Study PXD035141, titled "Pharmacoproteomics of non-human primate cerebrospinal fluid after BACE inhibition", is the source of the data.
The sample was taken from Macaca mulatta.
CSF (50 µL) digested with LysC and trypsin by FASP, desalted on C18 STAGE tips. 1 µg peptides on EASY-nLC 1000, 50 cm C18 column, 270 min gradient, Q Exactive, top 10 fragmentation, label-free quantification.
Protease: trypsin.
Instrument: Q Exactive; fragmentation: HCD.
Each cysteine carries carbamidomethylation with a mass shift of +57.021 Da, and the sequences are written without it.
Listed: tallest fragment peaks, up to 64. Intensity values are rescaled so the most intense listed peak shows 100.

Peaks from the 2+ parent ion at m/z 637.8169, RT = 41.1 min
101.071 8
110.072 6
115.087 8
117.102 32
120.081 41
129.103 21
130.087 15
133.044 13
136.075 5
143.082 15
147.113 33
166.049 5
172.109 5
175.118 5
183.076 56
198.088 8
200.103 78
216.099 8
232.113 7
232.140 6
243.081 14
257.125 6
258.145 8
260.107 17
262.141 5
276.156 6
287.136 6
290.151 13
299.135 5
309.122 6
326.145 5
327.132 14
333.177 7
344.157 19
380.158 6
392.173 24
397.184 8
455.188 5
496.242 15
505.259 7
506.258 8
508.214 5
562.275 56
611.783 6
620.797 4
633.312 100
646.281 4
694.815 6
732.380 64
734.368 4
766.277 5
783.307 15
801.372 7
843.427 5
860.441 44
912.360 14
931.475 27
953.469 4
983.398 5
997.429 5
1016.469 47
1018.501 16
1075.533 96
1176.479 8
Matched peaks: imm(Q) = 101.071 | imm(C(cam)) = 133.044 | a2 = 172.109 | y1 = 175.118 | b2-NH3 = 183.076 | GSA-H2O internal = 198.088 | b2 = 200.103 | GSA internal = 216.099 | y2 = 232.140 | b3 = 257.125 | SAQ internal = 287.136 | b4-H2O = 326.145 | b4-NH3 = 327.132 | b4 = 344.157 | y3 = 392.173 | b5-H2O = 397.184 | y4 = 505.259 | y5 = 562.275 | y6 = 633.312 | y7 = 732.380 | y8-NH3 = 843.427 | y8 = 860.441 | y9 = 931.475 | y10 = 1018.501 | y11 = 1075.533
Ranking:
#1 AQGSAQVAGLCGR	confident
Calculated monoisotopic mass: 1273.6197 Da | Precursor mass error: -0.4 ppm | Cleavages seen: 11 of 12 | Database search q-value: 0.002 | Stretches of unproven order: A1-Q2